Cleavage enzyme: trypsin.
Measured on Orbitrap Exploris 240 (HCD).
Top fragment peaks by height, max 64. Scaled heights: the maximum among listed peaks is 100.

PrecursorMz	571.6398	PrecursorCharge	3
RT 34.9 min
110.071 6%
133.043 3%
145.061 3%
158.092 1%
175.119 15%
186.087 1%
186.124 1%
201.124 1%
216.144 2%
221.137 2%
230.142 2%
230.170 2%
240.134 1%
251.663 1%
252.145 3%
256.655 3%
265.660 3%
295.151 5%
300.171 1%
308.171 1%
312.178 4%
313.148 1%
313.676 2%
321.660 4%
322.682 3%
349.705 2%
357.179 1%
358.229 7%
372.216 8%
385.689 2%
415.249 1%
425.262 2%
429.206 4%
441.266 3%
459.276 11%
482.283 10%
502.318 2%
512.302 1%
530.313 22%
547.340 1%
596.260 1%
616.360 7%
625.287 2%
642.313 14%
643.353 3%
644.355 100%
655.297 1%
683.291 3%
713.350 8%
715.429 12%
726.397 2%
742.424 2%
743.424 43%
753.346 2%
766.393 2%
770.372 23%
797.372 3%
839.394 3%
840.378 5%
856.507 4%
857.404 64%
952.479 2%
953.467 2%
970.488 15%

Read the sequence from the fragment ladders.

The precursor m/z of 571.6398 at charge 3+ translates to a neutral mass of 1711.898 Da.

y series, reading in from the C-terminus, initial value water plus a proton (19.018):
y1 175.119: +156.101 = R
y2 312.178: +137.059 = H
y3 425.262: +113.084 = L/I
y4 482.283: +57.021 = G
y5 642.313: +160.030 = C(+57.02)
y6 713.350: +71.037 = A
y7 770.372: +57.022 = G
y8 857.404: +87.032 = S
y9 970.488: +113.084 = L/I
Last y ion to MH+: 742.42 = a gap (residues unknown)

We read the b series from the N-terminus, starting from a proton (1.007):
b1 358.229: +357.222 = Q with the terminal +229.16
b2 459.276: +101.047 = T
b3 530.313: +71.037 = A
b4 644.355: +114.042 = N
b5 743.424: +99.069 = V
b6 856.507: +113.083 = L/I

Sequence matched: [TMT6plex]-QTANVLSGAC[Carbamidomethyl]GLHR (theoretical mass 1711.899 Da). The ladders do not distinguish L from I.

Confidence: 0.99
Explained peaks:
immonium H 110.071
immonium C(cam) 133.043
int(SG) 145.061
y1-NH3+ 158.092
y1+ 175.119
int(AN) 186.087
int(LS) 201.124
whole tag 230.170
y2-NH3+ 295.151
int(GLH) 308.171
y2+ 312.178
y5-NH3++ 313.148
y5++ 321.660
y6++ 357.179
b1+ 358.229
y7++ 385.689
y3+ 425.262
y8++ 429.206
b2-H2O+ 441.266
b2+ 459.276
y4+ 482.283
a3+ 502.318
b3-H2O+ 512.302
b3+ 530.313
a4+ 616.360
y5-NH3+ 625.287
y5+ 642.313
b4+ 644.355
y6+ 713.350
a5+ 715.429
b5-NH3+ 726.397
b5+ 743.424
y7-NH3+ 753.346
y7+ 770.372
y8-H2O+ 839.394
y8-NH3+ 840.378
b6+ 856.507
y8+ 857.404
y9-H2O+ 952.479
y9-NH3+ 953.467
y9+ 970.488